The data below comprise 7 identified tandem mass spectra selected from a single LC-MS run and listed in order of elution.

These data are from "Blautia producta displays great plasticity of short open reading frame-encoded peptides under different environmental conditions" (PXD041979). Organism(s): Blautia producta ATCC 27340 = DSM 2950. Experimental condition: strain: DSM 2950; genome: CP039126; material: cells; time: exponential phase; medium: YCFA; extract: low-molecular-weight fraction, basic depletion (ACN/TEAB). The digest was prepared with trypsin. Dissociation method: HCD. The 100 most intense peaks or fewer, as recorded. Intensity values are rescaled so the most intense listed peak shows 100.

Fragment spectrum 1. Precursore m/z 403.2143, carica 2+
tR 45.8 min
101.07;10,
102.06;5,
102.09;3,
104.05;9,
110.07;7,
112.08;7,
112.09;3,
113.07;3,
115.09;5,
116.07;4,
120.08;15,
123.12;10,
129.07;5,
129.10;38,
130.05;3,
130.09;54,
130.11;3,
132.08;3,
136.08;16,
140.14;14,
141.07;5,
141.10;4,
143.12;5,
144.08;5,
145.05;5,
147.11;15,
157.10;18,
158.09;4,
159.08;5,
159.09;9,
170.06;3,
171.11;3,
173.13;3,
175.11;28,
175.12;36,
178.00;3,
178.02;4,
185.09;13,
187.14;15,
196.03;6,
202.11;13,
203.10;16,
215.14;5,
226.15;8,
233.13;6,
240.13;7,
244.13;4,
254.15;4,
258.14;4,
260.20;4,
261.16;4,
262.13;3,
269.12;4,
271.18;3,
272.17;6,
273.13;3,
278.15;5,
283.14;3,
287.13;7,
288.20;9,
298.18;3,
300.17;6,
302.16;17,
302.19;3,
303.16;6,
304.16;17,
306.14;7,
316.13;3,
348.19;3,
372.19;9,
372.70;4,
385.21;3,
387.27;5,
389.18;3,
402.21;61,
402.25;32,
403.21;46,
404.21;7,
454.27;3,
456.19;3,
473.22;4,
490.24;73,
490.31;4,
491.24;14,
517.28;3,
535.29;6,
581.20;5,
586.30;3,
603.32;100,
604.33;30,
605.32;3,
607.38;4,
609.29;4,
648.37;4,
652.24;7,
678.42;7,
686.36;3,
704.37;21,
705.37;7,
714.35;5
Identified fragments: 147.11: y1 +K, 261.16: y2 +N, 603.32: y5 +WVG, 302.16: y5++, 704.37: y6 +T, 203.10: b2 +TT, 389.18: b3 +W, 129.10: y1-H2O, 130.09: y1-NH3, 244.13: y2-NH3, 586.30: y5-NH3, 686.36: y6-H2O, 185.09: b2-H2O, 175.11: a2, 403.21: parent++, 159.09: imm W, 130.11: y1-H2O isotope, 604.33: y5 isotope, 705.37: y6 isotope
Possible sequences:
  TTWVGNK (95%)
Monoisotopic mass: 804.4130 Da
Mass error: +1.3 ppm
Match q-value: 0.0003
Species: Blautia producta
Stretches of unproven order: V4-G5

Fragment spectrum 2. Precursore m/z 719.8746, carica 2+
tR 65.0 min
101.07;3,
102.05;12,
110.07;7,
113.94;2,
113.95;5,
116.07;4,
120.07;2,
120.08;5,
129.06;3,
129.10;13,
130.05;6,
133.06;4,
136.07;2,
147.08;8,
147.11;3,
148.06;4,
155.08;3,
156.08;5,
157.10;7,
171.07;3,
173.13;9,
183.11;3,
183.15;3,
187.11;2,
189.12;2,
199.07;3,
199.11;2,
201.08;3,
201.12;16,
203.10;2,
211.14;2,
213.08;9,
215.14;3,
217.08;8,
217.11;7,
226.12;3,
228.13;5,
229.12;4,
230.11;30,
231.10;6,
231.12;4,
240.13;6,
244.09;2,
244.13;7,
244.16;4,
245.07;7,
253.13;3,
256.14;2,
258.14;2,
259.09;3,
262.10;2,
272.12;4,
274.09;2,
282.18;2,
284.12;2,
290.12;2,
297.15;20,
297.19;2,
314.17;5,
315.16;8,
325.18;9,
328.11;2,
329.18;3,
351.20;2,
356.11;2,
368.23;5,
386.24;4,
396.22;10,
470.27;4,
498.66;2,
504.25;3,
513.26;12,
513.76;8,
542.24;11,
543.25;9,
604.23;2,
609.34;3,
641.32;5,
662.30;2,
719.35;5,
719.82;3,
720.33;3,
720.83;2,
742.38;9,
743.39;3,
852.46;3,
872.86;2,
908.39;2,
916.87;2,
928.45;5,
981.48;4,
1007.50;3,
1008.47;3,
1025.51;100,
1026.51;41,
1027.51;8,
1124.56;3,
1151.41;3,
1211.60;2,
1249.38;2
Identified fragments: 470.27: y4, 641.32: y6 +GN, 742.38: y7 +T, 928.45: y8 +W, 1025.51: y9 +P, 513.26: y9++, 1124.56: y10 +V, 1211.60: y11 +S, 157.10: b2 +GV, 228.13: b3 +A, 315.16: b4 +S, 1007.50: y9-H2O, 1008.47: y9-NH3, 504.25: y9-H2O++, 297.15: b4-H2O, 396.22: b5-H2O, 129.10: a2, 240.13: internal VAS-H2O, 258.14: internal VAS, 513.76: y9++ isotope, 743.39: y7 isotope, 1026.51: y9 isotope, 1027.51: y9 2nd isotope
Possible sequences:
  GVASVPWTGNPTPR (99%)
Monoisotopic mass: 1437.7365 Da
Mass error: -1.3 ppm
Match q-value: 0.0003
Species: Blautia producta
Stretches of unproven order: G1-V2, G9-N10, P11-R14

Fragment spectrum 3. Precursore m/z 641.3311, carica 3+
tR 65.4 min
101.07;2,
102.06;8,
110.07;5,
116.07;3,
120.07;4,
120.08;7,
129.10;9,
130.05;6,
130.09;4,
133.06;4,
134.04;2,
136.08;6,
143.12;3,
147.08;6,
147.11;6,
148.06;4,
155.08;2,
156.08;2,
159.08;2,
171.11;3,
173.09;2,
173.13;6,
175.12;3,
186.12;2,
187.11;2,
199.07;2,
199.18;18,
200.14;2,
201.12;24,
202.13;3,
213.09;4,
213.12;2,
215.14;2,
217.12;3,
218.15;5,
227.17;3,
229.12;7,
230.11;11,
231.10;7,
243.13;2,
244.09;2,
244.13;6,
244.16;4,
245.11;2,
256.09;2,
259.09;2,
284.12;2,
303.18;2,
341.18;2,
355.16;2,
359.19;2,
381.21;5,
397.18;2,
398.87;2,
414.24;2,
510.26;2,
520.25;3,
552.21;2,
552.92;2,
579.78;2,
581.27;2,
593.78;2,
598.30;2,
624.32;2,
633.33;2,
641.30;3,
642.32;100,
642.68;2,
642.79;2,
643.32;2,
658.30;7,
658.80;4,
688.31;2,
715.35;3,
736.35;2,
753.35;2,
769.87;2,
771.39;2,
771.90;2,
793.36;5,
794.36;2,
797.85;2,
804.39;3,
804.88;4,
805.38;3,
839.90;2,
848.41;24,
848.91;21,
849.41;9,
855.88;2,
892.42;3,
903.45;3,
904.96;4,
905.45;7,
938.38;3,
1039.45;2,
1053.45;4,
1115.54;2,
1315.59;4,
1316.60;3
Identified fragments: 147.11: y1 +K, 218.15: y2 +A, 381.21: y3 +Y, 510.26: y4 +E, 804.39: y6 +FF, 903.45: y7 +V, 1115.54: y9 +PD, 804.88: y13++, 848.41: y14++ +S, 904.96: y15++ +I, 227.17: b2 +II, 633.33: b11++, 771.39: b13++ +FE, 129.10: y1-H2O, 130.09: y1-NH3, 200.14: y2-H2O, 201.12: y2-NH3, 839.90: y14-NH3++, 199.18: a2, 102.06: imm E, 110.07: imm H, 120.08: imm F, 136.08: imm Y, 202.13: y2-NH3 isotope, 771.90: b13++ isotope, 805.38: y13++ isotope, 848.91: y14++ isotope, 849.41: y14++ 2nd isotope
Possible sequences:
  IISAHREPDVFFEYAK (99%)
Monoisotopic mass: 1920.9734 Da
Mass error: -1.0 ppm
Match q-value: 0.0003
Species: Blautia producta
Stretches of unproven order: A4-E7, P8-D9

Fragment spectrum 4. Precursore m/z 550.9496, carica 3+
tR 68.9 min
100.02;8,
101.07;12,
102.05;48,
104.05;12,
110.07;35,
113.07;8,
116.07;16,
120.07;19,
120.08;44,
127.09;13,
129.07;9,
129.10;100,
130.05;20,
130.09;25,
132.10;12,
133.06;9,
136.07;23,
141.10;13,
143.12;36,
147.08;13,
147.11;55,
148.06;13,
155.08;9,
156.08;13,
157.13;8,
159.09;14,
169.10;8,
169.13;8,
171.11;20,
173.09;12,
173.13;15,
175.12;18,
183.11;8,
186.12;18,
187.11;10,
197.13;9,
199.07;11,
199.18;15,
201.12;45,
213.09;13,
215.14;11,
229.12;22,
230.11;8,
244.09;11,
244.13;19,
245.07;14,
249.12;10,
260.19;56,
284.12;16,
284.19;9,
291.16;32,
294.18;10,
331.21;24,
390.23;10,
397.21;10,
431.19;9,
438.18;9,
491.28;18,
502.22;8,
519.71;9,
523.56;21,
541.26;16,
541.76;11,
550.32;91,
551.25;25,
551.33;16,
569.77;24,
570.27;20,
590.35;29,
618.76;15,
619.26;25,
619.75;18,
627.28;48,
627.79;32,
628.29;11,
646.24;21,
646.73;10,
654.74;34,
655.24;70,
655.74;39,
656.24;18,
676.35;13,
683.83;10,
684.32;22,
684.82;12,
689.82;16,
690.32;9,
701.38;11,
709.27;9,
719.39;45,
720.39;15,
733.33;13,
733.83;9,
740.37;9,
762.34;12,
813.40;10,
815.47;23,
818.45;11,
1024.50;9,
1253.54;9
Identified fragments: 147.11: y1 +K, 291.16: y3 +SG, 390.23: y4 +V, 491.28: y5 +T, 590.35: y6 +V, 719.39: y7 +E, 818.45: y8 +V, 762.34: b9, 129.10: y1-H2O, 130.09: y1-NH3, 186.12: y2-H2O, 187.11: y2-NH3, 701.38: y7-H2O, 431.19: b4-H2O, 502.22: b5-H2O, 102.05: a1, 249.12: a2, 244.13: internal TAA, 120.08: imm F, 720.39: y7 isotope
Possible sequences:
  EFTAAAGGGAVEVTVSGK (90%)
Monoisotopic mass: 1649.8261 Da
Mass error: +0.5 ppm
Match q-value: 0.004
Species: Blautia producta
Stretches of unproven order: E1-G9, S16-G17

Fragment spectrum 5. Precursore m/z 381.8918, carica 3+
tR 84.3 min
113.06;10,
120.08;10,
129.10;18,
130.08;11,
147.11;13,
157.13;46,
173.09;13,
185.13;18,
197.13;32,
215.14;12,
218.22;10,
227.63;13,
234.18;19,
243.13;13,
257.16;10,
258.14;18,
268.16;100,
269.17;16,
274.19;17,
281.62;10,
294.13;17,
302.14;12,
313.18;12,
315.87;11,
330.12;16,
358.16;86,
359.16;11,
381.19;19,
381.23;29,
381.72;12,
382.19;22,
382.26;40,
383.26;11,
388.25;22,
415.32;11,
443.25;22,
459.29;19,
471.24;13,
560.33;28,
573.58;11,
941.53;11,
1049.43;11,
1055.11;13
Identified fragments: 147.11: y1 +K, 388.25: y3 +LQ, 459.29: y4 +A, 560.33: y5 +T, 243.13: b2 +IE, 358.16: b3 +D, 471.24: b4 +L, 129.10: y1-H2O, 130.08: y1-NH3, 257.16: y2-H2O, 258.14: y2-NH3, 215.14: a2, 443.25: a4, 313.18: internal ALQ, 359.16: b3 isotope
Possible sequences:
  IEDLITALQK (99%)
Monoisotopic mass: 1142.6547 Da
Mass error: -1.0 ppm
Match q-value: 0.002
Species: Blautia producta
Stretches of unproven order: I1-E2, L8-Q9

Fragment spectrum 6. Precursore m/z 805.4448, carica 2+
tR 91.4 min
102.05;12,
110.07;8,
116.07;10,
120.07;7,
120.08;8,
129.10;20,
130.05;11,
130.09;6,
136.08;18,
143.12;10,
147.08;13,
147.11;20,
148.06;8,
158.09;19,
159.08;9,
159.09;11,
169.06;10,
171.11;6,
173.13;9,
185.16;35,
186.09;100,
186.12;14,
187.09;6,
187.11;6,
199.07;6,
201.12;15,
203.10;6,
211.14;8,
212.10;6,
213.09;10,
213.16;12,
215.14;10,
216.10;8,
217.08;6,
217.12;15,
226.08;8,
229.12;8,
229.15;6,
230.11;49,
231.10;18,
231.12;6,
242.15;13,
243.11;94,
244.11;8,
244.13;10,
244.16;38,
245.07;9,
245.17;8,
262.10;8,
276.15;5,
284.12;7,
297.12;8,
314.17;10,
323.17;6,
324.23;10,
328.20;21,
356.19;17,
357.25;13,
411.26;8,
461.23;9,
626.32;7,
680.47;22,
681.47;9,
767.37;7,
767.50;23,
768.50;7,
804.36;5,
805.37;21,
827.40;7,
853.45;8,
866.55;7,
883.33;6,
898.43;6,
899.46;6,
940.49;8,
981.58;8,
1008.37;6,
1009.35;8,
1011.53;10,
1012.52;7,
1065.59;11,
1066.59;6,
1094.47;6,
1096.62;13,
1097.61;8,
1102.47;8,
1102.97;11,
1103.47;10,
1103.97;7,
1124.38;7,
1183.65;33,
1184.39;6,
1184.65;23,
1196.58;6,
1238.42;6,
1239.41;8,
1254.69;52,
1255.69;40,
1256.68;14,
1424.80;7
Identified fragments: 147.11: y1 +K, 244.16: y2 +P, 357.25: y3 +L, 680.47: y6 +PLL, 767.50: y7 +S, 1096.62: y10 +DDV, 1183.65: y11 +S, 1254.69: y12 +A, 1424.80: y14 +GI, 186.09: b2 +NA, 243.11: b3 +G, 356.19: b4 +I, 129.10: y1-H2O, 130.09: y1-NH3, 169.06: b2-NH3, 226.08: b3-NH3, 158.09: a2, 328.20: a4, 242.15: internal AGI, 324.23: internal PLL, 411.26: internal SPLL, 187.09: b2 isotope, 244.11: b3 isotope, 245.17: y2 isotope, 681.47: y6 isotope, 768.50: y7 isotope, 1184.65: y11 isotope, 1255.69: y12 isotope
Possible sequences:
  NAGIASDDVSPLLLPK (99%)
Monoisotopic mass: 1608.8723 Da
Mass error: +1.7 ppm
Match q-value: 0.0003
Species: Blautia producta
Stretches of unproven order: N1-A2, D7-V9, P11-L13

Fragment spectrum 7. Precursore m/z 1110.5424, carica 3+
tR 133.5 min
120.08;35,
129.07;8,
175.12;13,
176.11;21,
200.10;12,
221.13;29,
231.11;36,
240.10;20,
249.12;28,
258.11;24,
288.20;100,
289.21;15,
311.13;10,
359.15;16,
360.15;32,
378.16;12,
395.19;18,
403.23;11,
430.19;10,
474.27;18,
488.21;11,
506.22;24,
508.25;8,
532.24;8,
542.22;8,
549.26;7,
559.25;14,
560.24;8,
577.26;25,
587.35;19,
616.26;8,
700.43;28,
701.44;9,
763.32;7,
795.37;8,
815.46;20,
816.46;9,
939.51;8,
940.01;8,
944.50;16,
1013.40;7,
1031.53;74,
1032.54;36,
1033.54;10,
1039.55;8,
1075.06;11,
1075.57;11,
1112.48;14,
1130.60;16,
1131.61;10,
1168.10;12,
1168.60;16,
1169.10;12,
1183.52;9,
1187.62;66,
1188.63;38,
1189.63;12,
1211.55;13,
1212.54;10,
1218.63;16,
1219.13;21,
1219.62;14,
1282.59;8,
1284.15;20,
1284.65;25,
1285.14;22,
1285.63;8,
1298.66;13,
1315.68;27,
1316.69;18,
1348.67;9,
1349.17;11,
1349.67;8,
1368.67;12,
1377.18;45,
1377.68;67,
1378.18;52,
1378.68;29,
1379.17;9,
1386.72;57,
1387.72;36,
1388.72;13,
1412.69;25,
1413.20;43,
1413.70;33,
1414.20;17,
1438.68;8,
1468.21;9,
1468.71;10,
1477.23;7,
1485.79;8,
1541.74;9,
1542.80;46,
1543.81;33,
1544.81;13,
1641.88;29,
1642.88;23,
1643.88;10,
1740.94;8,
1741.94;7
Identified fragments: 175.12: y1 +R, 288.20: y2 +L, 403.23: y3 +D, 474.27: y4 +A, 587.35: y5 +I, 700.43: y6 +I, 815.46: y7 +D, 944.50: y8 +E, 1031.53: y9 +S, 1130.60: y10 +V, 1187.62: y11 +G, 1315.68: y12 +Q, 1386.72: y13 +A, 1485.79: y14 +V, 1542.80: y15 +G, 1641.88: y16 +V, 1740.94: y17 +V, 939.51: y18++ +H, 1039.55: y20++ +AE, 1075.06: y21++ +A, 1168.10: y22++ +W, 1218.63: y23++ +T, 1284.15: y24++ +M, 1348.67: y25++ +E, 1377.18: y26++ +G, 1412.69: y27++ +A, 249.12: b2 +FT, 378.16: b3 +E, 506.22: b4 +Q, 577.26: b5 +A, 763.32: b7 +GE, 1298.66: y12-NH3, 1368.67: y26-NH3++, 1468.21: y28-NH3++, 231.11: b2-H2O, 360.15: b3-H2O, 488.21: b4-H2O, 559.25: b5-H2O, 221.13: a2, 549.26: a5, 129.07: internal AG, 200.10: internal QA, 240.10: internal EQ-H2O, 258.11: internal EQ, 359.15: internal TEQ, 430.19: internal TEQA, 120.08: imm F, 289.21: y2 isotope, 701.44: y6 isotope, 816.46: y7 isotope, 940.01: y18++ isotope, 1032.54: y9 isotope, 1033.54: y9 2nd isotope, 1075.57: y21++ isotope, 1131.61: y10 isotope, 1168.60: y22++ isotope, 1169.10: y22++ 2nd isotope, 1188.63: y11 isotope, 1189.63: y11 2nd isotope, 1219.13: y23++ isotope, 1219.62: y23++ 2nd isotope, 1284.65: y24++ isotope, 1285.14: y24++ 2nd isotope, 1316.69: y12 isotope, 1349.17: y25++ isotope, 1349.67: y25++ 2nd isotope, 1377.68: y26++ isotope, 1378.18: y26++ 2nd isotope, 1378.68: y26++ 3rd isotope, 1387.72: y13 isotope, 1388.72: y13 2nd isotope, 1413.20: y27++ isotope, 1413.70: y27++ 2nd isotope, 1414.20: y27++ 3rd isotope, 1468.71: y28-NH3++ isotope, 1543.81: y15 isotope, 1544.81: y15 2nd isotope, 1642.88: y16 isotope, 1643.88: y16 2nd isotope, 1741.94: y17 isotope
Possible sequences:
  FTEQAGEMTWAAEHVVGVAQGVSEDIIADLR (99%)
Monoisotopic mass: 3328.6034 Da
Mass error: +0.6 ppm
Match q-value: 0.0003
Species: Blautia producta
Stretches of unproven order: F1-T2, A12-E13